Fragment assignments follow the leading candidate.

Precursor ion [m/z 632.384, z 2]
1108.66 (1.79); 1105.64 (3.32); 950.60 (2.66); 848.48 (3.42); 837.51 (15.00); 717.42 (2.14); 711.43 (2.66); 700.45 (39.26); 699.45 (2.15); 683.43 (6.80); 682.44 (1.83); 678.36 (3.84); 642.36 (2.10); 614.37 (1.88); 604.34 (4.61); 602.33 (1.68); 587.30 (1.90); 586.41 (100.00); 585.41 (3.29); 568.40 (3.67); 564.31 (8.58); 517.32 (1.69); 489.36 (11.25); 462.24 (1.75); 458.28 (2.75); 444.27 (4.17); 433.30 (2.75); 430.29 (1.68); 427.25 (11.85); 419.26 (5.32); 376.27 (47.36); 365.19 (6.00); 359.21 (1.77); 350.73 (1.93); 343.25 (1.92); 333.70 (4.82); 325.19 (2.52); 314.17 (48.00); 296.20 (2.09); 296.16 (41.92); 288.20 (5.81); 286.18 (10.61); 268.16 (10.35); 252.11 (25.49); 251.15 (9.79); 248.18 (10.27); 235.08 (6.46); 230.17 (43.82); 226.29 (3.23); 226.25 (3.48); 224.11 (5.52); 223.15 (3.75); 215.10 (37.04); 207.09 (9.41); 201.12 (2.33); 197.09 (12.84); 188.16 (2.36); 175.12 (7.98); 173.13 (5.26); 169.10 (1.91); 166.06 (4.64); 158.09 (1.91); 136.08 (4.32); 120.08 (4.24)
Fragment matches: 376.27 -> y1 +K[TMT6plex]; 489.36 -> y2 +L; 586.41 -> y3 +P; 700.45 -> y4 +N; 350.73 -> y4(2+); 837.51 -> y5 +H; 419.26 -> y5(2+); 950.60 -> y6 +I; 215.10 -> b2 +[Acetyl]-AT; 314.17 -> b3 +V; 427.25 -> b4 +I; 564.31 -> b5 +H; 678.36 -> b6 +N; 568.40 -> y3-H2O; 683.43 -> y4-NH3; 197.09 -> b2-H2O; 296.16 -> b3-H2O; 286.18 -> a3; 173.13 -> int(TV-CO); 201.12 -> int(TV); 223.15 -> int(IH-CO); 224.11 -> int(HN-CO); 251.15 -> int(IH); 252.11 -> int(HN); 325.19 -> int(NPL); 365.19 -> int(IHN); 462.24 -> int(IHNP); 230.17 -> intact tag
Putative peptide: [Acetyl]-ATVIHNPLK[TMT6plex]
Est. probability: 99%
Modified residues: acetylation on the N-terminus and a TMT 6/10/11-plex tag on K9
Matched intensity: 79%
Cleavages seen: 7 of 8
Protein match: Zinc finger protein DPF3 (DPF3, Q92784)
Position in protein: 2-10
Precursor neutral mass: 1262.753 Da

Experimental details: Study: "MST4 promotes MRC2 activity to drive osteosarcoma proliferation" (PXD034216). The origin of the sample is Homo sapiens. Sample details: strain: SaOS-2; material: osteosarcoma cells; tmt mix: MST4 overexpression and empty vector control, three replicates each. Digested with trypsin. Fragmentation: HCD; instrument: Orbitrap Fusion.